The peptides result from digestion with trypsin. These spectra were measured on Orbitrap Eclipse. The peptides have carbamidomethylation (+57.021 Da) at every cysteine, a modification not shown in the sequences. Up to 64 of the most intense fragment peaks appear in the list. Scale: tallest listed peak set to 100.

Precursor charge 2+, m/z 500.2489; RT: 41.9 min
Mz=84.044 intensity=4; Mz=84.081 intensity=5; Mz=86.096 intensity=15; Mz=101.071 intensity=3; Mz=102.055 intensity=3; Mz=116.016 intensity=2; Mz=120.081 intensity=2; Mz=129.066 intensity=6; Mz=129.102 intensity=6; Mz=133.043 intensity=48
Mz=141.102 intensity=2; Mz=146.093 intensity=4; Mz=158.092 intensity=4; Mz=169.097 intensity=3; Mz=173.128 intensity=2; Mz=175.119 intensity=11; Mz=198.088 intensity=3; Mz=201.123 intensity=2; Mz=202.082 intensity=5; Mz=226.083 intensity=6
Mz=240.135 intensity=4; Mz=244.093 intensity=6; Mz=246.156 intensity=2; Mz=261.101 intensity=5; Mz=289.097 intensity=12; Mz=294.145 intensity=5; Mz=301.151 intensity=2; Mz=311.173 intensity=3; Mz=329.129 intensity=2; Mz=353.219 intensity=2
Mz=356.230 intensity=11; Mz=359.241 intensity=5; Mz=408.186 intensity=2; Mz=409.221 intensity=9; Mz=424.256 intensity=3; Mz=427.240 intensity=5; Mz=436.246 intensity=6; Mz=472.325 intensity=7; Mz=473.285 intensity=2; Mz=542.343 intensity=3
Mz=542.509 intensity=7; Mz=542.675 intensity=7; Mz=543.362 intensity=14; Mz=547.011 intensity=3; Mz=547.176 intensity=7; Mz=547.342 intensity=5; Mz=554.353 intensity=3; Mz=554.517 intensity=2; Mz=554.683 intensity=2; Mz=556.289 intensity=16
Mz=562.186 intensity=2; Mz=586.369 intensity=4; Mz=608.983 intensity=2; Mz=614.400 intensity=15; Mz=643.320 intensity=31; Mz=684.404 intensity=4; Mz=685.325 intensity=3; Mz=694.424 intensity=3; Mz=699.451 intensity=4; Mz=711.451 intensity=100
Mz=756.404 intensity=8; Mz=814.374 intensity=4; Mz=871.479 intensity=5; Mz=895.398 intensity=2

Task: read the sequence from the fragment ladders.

With a charge of 2+, the precursor at m/z 500.2489 amounts to 998.483 Da as a neutral molecule.

y fragments, read from the C-terminus, starting with one water and one proton (19.018):
y1 175.119: +156.101 = R
y2 246.156: +71.037 = A
y3 409.221: +163.065 = Y
y4 556.289: +147.068 = F
y5 643.320: +87.031 = S
y6 756.404: +113.084 = L/I
From the last y ion to the whole peptide (MH+): 243.09 = a gap that fits D + Q, or E + N, or G + W (order open)

That gives (243.09 Da)LSFYAR; these steps do not settle the rest. L is written for L/I.

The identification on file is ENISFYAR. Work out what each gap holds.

The gap of 243.09 is EN, calculated 243.086.
Peptide mass: 998.482 Da (calculated).

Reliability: 0.99
Assigned peaks: 84.044: immonium E-H2O, 86.096: immonium L/I, 102.055: a1, 120.081: immonium F, 158.092: y1-NH3, 175.119: y1, 226.083: b2-H2O, 244.093: b2, 246.156: y2, 409.221: y3, 556.289: y4, 643.320: y5, 756.404: y6
Further peaks fit a co-eluting peptide: GACPAALALR/2 at m/z 500.27, with 129.066: b2, 289.097: b3, 359.241: y3, 472.325: y4, 543.362: y5, 614.400: y6, 711.451: y7, 871.479: y8